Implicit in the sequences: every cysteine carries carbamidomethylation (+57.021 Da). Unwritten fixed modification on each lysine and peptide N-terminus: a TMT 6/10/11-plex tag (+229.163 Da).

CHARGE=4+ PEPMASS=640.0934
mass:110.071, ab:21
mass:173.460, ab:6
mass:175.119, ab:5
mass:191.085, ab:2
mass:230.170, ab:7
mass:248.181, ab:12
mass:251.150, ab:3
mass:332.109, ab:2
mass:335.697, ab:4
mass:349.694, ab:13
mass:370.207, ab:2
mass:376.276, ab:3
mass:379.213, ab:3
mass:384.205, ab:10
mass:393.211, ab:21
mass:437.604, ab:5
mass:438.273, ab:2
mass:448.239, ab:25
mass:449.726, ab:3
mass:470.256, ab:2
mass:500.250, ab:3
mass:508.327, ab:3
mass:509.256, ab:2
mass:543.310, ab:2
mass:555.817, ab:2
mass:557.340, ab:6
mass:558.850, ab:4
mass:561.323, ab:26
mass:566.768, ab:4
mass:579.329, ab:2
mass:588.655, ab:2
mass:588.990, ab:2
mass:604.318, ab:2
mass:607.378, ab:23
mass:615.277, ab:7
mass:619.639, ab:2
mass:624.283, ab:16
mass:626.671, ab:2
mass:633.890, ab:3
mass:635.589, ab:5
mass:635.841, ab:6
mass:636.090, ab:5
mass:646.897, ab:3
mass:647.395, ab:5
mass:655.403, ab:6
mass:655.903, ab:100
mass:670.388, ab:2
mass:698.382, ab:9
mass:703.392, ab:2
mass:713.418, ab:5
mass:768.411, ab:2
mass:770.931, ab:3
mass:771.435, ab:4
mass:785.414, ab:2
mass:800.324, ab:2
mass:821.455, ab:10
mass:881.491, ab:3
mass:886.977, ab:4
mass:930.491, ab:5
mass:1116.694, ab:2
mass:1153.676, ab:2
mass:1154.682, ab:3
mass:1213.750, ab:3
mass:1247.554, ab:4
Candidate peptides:
1. W[+31.9898]LHSMTDDPPTTKPLTAR	0.90
Formula: C107[13C]8H183N27[15N]2O34S; Monoisotopic mass: 2556.3412 Da; Precursor error: +1.3 ppm; Matched intensity: 84%; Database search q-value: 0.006; Source protein: NADH dehydrogenase [ubiquinone] 1 alpha subcomplex subunit 12 (NDUFA12, Q9UI09); Residues: 89-106; Measured neutral mass: 2556.344 Da; Residues the ladder does not order: T12-K13, P14-A17
Peak assignments:
* 655.903 = y10^2+
* 561.323 = b2
* 448.239 = b1
* 607.378 = y9^2+
* 110.071 = immonium H
* 393.211 = b4^2+
* 624.283 = b8^2+
* 349.694 = b3^2+
* 821.455 = y13^2+
* 384.205 = b4-H2O^2+
* 698.382 = b3
* 230.170 = tag ion
* 615.277 = b8-H2O^2+
* 557.340 = y5
* 635.841 = parent-NH3^4+
* 636.090 = parent-NH3^4+ isotope
* 437.604 = y10^3+
* 635.589 = parent-H2O^4+
* 175.119 = y1
* 930.491 = y15^2+
* 713.418 = y11^2+
* 647.395 = y10-NH3^2+
* 566.768 = b7^2+
* 558.850 = y8^2+
* 1247.554 = b8
* 886.977 = y14^2+
* 771.435 = y12^2+ isotope
* 251.150 = int(LH)
* 646.897 = y10-H2O^2+
* 770.931 = y12^2+
* 1213.750 = y9
* 500.250 = b6-H2O^2+
* 508.327 = y7^2+
* 449.726 = b5-H2O^2+
* 785.414 = b4
* 332.109 = int(TDD)
* 670.388 = a3
* 543.310 = b2-H2O
* 509.256 = b6^2+
* 1116.694 = y8

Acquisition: The sample under study is from Homo sapiens. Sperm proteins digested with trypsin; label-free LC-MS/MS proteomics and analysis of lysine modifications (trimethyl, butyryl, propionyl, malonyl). Sample details: material: sperm from semen; clinical group: normal. Digestion protease: trypsin. Acquired on Orbitrap Fusion with HCD.